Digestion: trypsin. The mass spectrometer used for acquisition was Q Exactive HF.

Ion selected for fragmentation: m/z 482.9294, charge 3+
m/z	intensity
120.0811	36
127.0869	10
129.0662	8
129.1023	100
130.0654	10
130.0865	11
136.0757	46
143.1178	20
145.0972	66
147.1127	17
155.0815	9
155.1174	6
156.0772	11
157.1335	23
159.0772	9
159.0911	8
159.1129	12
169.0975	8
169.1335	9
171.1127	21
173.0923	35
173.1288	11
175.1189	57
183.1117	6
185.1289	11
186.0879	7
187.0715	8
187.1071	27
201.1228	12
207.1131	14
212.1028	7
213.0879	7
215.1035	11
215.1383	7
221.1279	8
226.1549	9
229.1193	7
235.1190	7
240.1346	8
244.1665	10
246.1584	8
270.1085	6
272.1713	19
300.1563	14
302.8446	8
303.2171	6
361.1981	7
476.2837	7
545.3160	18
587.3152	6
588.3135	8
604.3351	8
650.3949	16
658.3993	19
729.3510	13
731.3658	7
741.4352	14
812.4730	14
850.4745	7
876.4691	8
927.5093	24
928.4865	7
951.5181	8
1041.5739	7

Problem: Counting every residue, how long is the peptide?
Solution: Residue count: 13.

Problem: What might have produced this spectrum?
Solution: TAVALDAM(ox)LNQKR
Certainty: near certain

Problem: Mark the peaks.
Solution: 145.0972 a2 | 155.0815 b2-H2O | 173.0923 b2 | 175.1189 y1 | 244.1665 a3 | 300.1563 int. ALD | 303.2171 y2 | 545.3160 y4 | 588.3135 y10++ | 658.3993 y5 | 741.4352 y6-CH4SO | 812.4730 y7-CH4SO | 876.4691 y7

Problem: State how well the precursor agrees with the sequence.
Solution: Calc. m/z 482.9293, error +0.2 ppm.

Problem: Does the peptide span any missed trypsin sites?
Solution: The count is 1, after K12.